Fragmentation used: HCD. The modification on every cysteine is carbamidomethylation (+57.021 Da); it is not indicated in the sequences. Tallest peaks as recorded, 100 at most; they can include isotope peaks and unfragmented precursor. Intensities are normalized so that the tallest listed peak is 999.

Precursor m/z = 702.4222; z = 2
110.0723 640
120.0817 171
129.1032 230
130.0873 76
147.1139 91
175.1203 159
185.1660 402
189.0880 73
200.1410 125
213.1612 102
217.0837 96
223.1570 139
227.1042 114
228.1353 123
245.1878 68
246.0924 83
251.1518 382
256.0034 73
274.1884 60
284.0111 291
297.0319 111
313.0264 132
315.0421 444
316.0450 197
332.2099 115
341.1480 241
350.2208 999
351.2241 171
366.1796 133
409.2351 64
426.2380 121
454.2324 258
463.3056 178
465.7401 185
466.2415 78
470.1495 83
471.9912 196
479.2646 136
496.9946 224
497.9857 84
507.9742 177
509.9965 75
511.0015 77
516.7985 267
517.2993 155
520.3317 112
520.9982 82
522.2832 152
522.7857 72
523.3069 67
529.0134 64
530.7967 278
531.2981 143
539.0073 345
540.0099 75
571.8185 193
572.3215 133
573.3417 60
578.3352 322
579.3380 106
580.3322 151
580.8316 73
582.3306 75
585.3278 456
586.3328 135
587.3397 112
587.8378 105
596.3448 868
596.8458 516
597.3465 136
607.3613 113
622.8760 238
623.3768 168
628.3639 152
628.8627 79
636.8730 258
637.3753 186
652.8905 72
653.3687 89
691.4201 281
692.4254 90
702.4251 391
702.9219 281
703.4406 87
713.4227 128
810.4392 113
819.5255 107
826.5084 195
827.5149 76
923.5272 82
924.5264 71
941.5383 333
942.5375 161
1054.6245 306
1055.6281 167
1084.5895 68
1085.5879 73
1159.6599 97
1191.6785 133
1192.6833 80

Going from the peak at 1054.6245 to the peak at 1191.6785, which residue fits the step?
The spacing of 137.0540 matches histidine (H), whose residue mass is 137.0589.

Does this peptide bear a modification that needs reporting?
No, none to report.

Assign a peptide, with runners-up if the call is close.
VLHLDLKPENIL (0.99)

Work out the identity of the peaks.
y2 at 245.1878, y5 at 585.3278, y6 at 713.4227, y7 at 826.5084, y8 at 941.5383, y9 at 1054.6245, y10 at 1191.6785, y10++ at 596.3448, y11++ at 652.8905, b2 at 213.1612, b3 at 350.2208, b4 at 463.3056, b5 at 578.3352, b6 at 691.4201, b9++ at 523.3069, b10 at 1159.6599, b10++ at 580.3322, b11++ at 636.8730, y8-H2O at 923.5272, b3-H2O at 332.2099, b10-NH3++ at 571.8185, b11-NH3++ at 628.3639, a2 at 185.1660, prec++ at 702.4251, internal NI-CO at 200.1410, internal LH-CO at 223.1570, internal PE at 227.1042, internal NI at 228.1353, internal LH at 251.1518, internal PEN at 341.1480, internal HLD at 366.1796, internal PENI at 454.2324, internal LHLD at 479.2646, immonium H at 110.0723, b3 iso1 at 351.2241, b10-NH3++ iso1 at 572.3215, b5 iso1 at 579.3380, b10++ iso1 at 580.8316, y5 iso1 at 586.3328, y10++ iso1 at 596.8458, y10++ iso2 at 597.3465, b11-NH3++ iso1 at 628.8627, b11++ iso1 at 637.3753, b6 iso1 at 692.4254, prec++ iso1 at 702.9219, y7 iso1 at 827.5149, y8-H2O iso1 at 924.5264, y8 iso1 at 942.5375, y9 iso1 at 1055.6281, y10 iso1 at 1192.6833

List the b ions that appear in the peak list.
b2, b3, b4, b5, b6, b9, b10 and b11.

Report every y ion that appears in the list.
y2, y5, y6, y7, y8, y9, y10 and y11.

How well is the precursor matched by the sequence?
The expected m/z is 702.4165, making the error +8.1 ppm.

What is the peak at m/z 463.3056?
The ion observed at m/z 463.3056 is b4. It represents the first 4 residues (VLHL), charge 1+.